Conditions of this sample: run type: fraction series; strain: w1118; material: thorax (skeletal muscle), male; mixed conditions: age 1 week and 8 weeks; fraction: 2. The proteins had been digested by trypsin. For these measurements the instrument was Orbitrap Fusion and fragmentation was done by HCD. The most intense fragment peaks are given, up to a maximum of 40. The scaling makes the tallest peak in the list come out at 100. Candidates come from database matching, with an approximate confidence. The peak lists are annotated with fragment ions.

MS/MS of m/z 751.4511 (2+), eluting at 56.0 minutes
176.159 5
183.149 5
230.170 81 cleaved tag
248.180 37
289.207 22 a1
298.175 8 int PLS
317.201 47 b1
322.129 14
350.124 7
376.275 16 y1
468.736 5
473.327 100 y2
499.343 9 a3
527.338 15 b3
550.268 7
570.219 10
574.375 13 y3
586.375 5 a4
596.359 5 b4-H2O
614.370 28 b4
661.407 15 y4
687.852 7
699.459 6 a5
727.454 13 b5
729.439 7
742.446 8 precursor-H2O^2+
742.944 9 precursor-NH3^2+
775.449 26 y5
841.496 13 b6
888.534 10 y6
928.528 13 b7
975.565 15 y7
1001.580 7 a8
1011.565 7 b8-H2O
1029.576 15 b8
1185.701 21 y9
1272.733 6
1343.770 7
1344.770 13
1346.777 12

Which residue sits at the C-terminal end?
Residue: lysine (K).

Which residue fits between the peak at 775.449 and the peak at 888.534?
A residue mass of 113.084, that of leucine or isoleucine (L/I), matches the observed gap of 113.085.

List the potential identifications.
[+229.1629]-SPLSINSTPK[+229.1629]
Conf.: confident

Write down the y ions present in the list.
y1, y2, y3, y4, y5, y6, y7 and y9.

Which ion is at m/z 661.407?
The ion y4 accounts for m/z 661.407: the last 4 residues (STPK), charge 1+.

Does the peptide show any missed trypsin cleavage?
Missed sites: 0.

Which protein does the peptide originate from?
Protein Gawky (gw, Q8SY33), residues 989 to 998.